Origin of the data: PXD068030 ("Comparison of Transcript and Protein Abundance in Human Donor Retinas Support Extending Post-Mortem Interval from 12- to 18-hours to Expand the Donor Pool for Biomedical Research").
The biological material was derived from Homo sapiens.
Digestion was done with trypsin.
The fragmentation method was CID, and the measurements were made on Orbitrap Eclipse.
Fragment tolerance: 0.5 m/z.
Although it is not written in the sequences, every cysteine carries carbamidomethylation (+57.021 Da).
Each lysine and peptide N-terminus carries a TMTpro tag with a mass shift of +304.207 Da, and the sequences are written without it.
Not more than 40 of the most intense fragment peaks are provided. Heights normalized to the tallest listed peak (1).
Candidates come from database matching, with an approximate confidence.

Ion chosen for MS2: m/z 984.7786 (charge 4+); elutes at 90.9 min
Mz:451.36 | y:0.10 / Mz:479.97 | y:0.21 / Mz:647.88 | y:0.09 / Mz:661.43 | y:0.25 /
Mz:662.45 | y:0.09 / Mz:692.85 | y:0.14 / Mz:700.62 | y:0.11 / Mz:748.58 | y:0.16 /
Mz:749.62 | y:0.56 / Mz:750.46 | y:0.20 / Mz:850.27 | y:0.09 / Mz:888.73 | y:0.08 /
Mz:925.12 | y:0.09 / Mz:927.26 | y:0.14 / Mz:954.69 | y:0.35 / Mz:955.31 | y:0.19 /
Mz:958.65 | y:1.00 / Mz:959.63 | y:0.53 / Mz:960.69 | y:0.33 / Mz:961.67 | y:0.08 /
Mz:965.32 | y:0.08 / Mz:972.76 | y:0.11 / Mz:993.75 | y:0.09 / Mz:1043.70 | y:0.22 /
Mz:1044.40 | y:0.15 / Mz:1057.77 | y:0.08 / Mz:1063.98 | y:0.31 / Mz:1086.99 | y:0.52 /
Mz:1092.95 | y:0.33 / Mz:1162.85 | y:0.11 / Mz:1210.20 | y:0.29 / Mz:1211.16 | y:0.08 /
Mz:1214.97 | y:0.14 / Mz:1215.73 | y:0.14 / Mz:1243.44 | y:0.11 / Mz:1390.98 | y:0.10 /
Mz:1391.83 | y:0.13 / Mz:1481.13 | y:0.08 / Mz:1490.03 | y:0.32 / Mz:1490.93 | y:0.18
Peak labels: 451.36 = y1, 661.43 = y3, 748.58 = y4, 958.65 = y6, 479.97 = y6^2+, 1057.77 = y7, 1390.98 = y23^2+, 692.85 = b6^2+, 749.62 = b7^2+, 1210.20 = b16^2+, 850.27 = b17^3+, 888.73 = b18^3+, 1490.03 = b21^2+, 993.75 = b21^3+, 1063.98 = b23^3+, 700.62 = b7-H3PO4^2+, 1044.40 = b14-H3PO4^2+, 1092.95 = b14^2+ or b24^3+, 1162.85 = b26^3+ or y19-H2O^2+, 662.45 = y3 M+1, 959.63 = y6 M+1
Peptide: HKS(+79.97)DVEIPATVTAFSFEDDTVPLSPLK (0.75)
Precursor neutral mass: 3935.085 Da